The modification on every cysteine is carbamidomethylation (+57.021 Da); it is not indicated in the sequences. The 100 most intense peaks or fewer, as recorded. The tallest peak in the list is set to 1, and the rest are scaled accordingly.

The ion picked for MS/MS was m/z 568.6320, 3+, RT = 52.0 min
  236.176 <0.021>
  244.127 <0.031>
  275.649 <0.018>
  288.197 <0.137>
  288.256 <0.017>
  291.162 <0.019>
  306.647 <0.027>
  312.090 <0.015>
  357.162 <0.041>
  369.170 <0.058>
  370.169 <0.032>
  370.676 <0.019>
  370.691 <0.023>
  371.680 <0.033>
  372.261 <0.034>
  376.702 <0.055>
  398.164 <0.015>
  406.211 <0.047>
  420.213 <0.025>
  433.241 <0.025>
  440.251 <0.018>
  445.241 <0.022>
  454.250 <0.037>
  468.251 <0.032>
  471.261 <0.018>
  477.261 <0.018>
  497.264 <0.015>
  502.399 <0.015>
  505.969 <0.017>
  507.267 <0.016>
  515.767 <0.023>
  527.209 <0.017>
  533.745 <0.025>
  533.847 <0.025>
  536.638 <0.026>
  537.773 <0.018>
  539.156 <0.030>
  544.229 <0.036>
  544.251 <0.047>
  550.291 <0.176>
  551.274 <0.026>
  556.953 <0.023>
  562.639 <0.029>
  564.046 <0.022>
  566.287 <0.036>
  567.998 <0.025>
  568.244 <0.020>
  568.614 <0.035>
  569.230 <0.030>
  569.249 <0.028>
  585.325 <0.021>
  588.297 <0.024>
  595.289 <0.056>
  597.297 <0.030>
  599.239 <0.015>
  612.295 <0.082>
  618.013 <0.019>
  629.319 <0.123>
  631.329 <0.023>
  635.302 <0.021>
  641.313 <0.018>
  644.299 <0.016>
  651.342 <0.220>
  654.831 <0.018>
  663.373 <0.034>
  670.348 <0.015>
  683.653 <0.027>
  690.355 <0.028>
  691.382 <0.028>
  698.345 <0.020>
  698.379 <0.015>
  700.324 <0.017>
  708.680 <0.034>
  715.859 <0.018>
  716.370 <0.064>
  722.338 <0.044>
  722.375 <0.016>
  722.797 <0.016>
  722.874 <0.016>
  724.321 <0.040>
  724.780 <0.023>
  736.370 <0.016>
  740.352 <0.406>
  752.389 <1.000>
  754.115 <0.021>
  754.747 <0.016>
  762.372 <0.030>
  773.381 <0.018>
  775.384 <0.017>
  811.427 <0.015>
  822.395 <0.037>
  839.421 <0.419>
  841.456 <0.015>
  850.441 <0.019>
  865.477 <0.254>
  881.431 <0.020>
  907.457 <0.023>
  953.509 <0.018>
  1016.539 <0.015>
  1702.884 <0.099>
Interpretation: KDPVGDQVITTFDIR
Match probability: 0.99
Could also be: -
Modifications: none
Elemental formula: C75H122N20O25
Calculated monoisotopic mass: 1702.8890 Da
Bonds covered: 10 of 14
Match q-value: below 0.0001
Observed mass: 1702.874 Da
Labelled peaks: 244.127 = b2, 275.649 = y4(2+), 288.197 = y2, 306.647 = b6(2+), 370.676 = b7(2+), 376.702 = y6(2+), 420.213 = b8(2+), 433.241 = y7(2+), 440.251 = b4, 468.251 = b9-17(2+), 497.264 = b5, 550.291 = y4, 562.639 = precursor-18(3+), 612.295 = b6, 651.342 = y5, 700.324 = b13-17(2+), 722.338 = b7-18, 722.375 = y13-17(2+), 722.874 = y13-17(2+) iso1, 740.352 = b7, 752.389 = y6, 811.427 = a8, 822.395 = b8-17, 839.421 = b8, 865.477 = y7

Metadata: enzyme=trypsin.